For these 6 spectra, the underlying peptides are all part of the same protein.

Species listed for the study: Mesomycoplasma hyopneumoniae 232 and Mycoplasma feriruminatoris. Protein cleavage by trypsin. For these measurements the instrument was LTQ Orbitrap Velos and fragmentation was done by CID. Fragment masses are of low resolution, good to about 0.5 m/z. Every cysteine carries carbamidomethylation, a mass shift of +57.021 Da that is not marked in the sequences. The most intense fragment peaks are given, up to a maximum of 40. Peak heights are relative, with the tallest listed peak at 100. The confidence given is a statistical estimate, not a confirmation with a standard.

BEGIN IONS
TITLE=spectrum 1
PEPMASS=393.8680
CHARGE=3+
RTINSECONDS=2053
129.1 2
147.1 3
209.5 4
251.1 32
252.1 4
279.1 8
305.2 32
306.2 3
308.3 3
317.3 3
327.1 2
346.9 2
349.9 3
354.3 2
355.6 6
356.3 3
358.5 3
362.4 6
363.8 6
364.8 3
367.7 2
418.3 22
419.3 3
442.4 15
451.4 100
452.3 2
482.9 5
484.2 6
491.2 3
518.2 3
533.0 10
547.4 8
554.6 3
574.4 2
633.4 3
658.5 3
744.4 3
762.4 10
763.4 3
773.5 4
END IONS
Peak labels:
147.1	y1 +K
305.2	y3 +SA
418.3	y4 +I
547.4	y5 +E
773.5	y7 +PE
451.4	y8++ +K
533.0	y9++ +Y
279.1	b2 +DY
633.4	b5 +KPE
317.3	b5++
762.4	b6 +E
129.1	y1-H2O
442.4	y8-H2O++
744.4	b6-H2O
251.1	a2
419.3	y4 isotope
763.4	b6 isotope
Best candidate: DYKPEEISAK
Match confidence: 99%
Close rivals: none in contention

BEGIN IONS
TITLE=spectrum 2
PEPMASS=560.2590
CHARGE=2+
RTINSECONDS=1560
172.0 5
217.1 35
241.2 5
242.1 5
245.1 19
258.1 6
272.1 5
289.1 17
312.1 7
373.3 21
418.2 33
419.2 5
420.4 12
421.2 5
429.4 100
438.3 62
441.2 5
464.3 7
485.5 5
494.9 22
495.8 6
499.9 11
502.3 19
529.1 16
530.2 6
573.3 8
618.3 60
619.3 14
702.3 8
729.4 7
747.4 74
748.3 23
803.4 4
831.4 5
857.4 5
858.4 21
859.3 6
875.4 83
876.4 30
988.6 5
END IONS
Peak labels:
289.1	y2 +NR
418.2	y3 +E
618.3	y5 +AE
747.4	y6 +E
875.4	y7 +Q
438.3	y7++
988.6	y8 +I
494.9	y8++
245.1	b2 +MI
373.3	b3 +Q
502.3	b4 +E
573.3	b5 +A
702.3	b6 +E
831.4	b7 +E
272.1	y2-NH3
729.4	y6-H2O
857.4	y7-H2O
858.4	y7-NH3
429.4	y7-H2O++
217.1	a2
803.4	a7
419.2	y3 isotope
619.3	y5 isotope
748.3	y6 isotope
859.3	y7-NH3 isotope
876.4	y7 isotope
Best candidate: MIQEAEENR
Match confidence: 99%
Close rivals: none in contention

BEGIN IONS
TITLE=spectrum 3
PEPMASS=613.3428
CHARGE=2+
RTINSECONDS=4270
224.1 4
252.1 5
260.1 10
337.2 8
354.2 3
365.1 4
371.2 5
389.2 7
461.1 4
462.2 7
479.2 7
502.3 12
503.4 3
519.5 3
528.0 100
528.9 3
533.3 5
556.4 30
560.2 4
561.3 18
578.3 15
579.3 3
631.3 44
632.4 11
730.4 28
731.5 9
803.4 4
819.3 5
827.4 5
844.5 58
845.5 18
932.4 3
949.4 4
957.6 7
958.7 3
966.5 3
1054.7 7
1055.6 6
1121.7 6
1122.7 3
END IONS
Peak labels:
260.1	y2 +LK
389.2	y3 +E
502.3	y4 +L
631.3	y5 +E
730.4	y6 +V
844.5	y7 +N
957.6	y8 +I
1054.7	y9 +P
528.0	y9++
556.4	y10++ +G
966.5	b9
371.2	y3-H2O
827.4	y7-NH3
252.1	b3-NH3
365.1	b4-NH3
578.3	b6-NH3
949.4	b9-NH3
354.2	a4
503.4	y4 isotope
579.3	b6-NH3 isotope
632.4	y5 isotope
731.5	y6 isotope
845.5	y7 isotope
958.7	y8 isotope
1055.6	y9 isotope
Best candidate: NGPINVELELK
Match confidence: 99%
Close rivals: none in contention

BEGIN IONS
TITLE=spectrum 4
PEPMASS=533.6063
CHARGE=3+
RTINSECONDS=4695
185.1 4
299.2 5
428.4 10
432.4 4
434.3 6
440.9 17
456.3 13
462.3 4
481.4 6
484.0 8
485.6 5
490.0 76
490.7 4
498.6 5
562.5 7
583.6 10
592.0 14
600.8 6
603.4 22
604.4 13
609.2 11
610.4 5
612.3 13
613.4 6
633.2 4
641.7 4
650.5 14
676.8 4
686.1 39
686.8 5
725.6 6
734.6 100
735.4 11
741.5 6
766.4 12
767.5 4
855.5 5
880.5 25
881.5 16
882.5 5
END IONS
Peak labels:
612.3	y5
741.5	y6 +E
600.8	y10++
650.5	y11++ +V
686.1	y12++ +A
734.6	y13++ +P
490.0	y13+++
592.0	y10-H2O++
Best candidate: MPAVQSMIEHTLNK
Match confidence: 99%
Close rivals: none in contention

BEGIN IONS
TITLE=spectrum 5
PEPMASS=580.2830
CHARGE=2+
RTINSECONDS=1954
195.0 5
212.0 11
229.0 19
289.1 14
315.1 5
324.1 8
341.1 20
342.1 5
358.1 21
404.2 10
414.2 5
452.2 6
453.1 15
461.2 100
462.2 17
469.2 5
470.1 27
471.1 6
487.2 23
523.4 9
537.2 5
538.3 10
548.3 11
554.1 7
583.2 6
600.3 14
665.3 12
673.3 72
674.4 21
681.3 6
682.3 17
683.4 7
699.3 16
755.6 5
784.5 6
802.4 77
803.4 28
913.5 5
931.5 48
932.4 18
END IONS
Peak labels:
289.1	y3 +AAK
404.2	y4 +D
461.2	y5 +G
673.3	y7 +IV
802.4	y8 +E
931.5	y9 +E
523.4	y10++ +N
229.0	b2 +NN
358.1	b3 +E
487.2	b4 +E
600.3	b5 +I
699.3	b6 +V
784.5	y8-H2O
913.5	y9-H2O
212.0	b2-NH3
341.1	b3-NH3
469.2	b4-H2O
470.1	b4-NH3
583.2	b5-NH3
681.3	b6-H2O
682.3	b6-NH3
462.2	y5 isotope
471.1	b4-NH3 isotope
674.4	y7 isotope
683.4	b6-NH3 isotope
803.4	y8 isotope
932.4	y9 isotope
Best candidate: NNEEIVGDAAK
Match confidence: 99%
Close rivals: none in contention

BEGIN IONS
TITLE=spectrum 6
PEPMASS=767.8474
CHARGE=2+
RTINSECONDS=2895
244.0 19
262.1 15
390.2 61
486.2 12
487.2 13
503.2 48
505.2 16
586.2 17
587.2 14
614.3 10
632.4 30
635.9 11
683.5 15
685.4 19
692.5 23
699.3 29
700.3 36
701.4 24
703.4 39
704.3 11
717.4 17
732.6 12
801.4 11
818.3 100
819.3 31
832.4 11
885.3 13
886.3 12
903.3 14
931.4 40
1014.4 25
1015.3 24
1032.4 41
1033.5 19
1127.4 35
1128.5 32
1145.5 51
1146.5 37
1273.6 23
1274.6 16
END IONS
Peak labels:
262.1	y2 +QD
390.2	y3 +K
503.2	y4 +I
632.4	y5 +E
703.4	y6 +A
818.3	y7 +D
931.4	y8 +I
732.6	y13++
717.4	b7
832.4	b8 +D
903.3	b9 +A
1145.5	b11 +EI
1273.6	b12 +K
244.0	y2-H2O
614.3	y5-H2O
685.4	y6-H2O
801.4	y7-NH3
586.2	b6-H2O
699.3	b7-H2O
700.3	b7-NH3
885.3	b9-H2O
1014.4	b10-H2O
1127.4	b11-H2O
486.2	b5-NH3 or y4-NH3
1032.4	b10 or y9
704.3	y6 isotope
819.3	y7 isotope
1274.6	b12 isotope
Best candidate: ADDSNTIDAEIKQD
Match confidence: 99%
Close rivals: none in contention

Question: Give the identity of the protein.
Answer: Chaperone protein DnaK (dnaK, Q49539, Mesomycoplasma hyopneumoniae).

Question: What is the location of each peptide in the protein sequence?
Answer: NNEEIVGDAAK (46-56), DYKPEEISAK (85-94), NGPINVELELK (263-273), MPAVQSMIEHTLNK (318-331), MIQEAEENR (487-495), ADDSNTIDAEIKQD (587-600).

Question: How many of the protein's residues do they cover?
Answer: 12% (69 of 600 residues).